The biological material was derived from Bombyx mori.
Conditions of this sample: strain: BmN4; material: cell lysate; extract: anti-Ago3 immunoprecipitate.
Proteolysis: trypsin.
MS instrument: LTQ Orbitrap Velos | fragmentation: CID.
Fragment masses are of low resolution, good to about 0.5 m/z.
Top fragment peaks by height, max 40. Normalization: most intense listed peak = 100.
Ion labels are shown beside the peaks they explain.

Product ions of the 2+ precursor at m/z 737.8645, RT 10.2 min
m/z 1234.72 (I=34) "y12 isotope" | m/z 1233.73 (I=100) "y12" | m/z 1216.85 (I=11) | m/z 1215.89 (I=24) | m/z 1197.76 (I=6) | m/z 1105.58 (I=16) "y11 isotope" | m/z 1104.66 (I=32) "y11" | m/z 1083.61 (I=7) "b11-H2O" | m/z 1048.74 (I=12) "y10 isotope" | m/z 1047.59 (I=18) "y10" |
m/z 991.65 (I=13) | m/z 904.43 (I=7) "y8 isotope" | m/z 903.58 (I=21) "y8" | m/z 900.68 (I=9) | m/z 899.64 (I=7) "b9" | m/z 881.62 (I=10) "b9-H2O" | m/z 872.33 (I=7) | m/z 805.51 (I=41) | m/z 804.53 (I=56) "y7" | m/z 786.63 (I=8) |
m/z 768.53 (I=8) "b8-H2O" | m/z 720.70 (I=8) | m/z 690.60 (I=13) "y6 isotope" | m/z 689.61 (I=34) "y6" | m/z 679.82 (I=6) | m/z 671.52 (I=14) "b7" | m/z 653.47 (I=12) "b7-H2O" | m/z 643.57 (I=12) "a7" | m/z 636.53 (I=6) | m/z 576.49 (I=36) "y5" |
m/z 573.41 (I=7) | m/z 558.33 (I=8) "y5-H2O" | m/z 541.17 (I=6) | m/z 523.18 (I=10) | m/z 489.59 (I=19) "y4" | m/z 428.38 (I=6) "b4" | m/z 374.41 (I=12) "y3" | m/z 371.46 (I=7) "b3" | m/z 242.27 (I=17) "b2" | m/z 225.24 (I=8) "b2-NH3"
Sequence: IQEGGSVDLSDAQR (99%)
Modifications: none; Molecular formula: C59H99N19O25; Theoretical neutral mass: 1473.7059 Da; Precursor error: +5.8 ppm; Explained intensity: 76%; Neutral mass: 1473.714 Da